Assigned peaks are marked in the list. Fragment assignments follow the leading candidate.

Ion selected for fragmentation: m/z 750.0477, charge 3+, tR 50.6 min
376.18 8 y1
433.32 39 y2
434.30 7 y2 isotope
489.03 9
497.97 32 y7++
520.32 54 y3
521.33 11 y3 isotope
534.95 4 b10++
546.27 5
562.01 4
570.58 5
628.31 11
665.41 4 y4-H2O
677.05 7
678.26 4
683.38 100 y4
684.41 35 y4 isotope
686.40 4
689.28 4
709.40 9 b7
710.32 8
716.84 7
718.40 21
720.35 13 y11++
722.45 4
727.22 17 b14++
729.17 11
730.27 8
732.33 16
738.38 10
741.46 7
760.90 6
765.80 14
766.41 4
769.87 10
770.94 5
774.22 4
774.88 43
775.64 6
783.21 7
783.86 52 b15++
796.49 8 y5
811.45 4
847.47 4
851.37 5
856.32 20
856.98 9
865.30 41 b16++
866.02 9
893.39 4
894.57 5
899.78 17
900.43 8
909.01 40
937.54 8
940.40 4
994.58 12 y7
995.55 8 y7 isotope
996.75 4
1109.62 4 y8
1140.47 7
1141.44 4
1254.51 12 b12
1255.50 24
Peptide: THSVNGITEEADPTIYSGK(tmt)
Certainty: very high
Mods: a TMT 6/10/11-plex tag on K19; Elemental formula: C94[13C]4H155N24[15N]O35; Precursor mass error: -0.4 ppm; Cleavages seen: 10 of 18

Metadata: Taxon: Homo sapiens. Conditions of this sample: run type: fraction series; strain: Jurkat; material: cells; health: T-cell acute lymphoblastic leukemia cell line; time: 4 hours; tmt channels: vehicle (DMSO) x3, ALV1 1 µM, ALV2 1 µM; fraction: 6. The peptides come from proteins digested with trypsin. Mass spectrometer Orbitrap Fusion Lumos, fragmentation CID. Fragment tolerance: 0.5 m/z.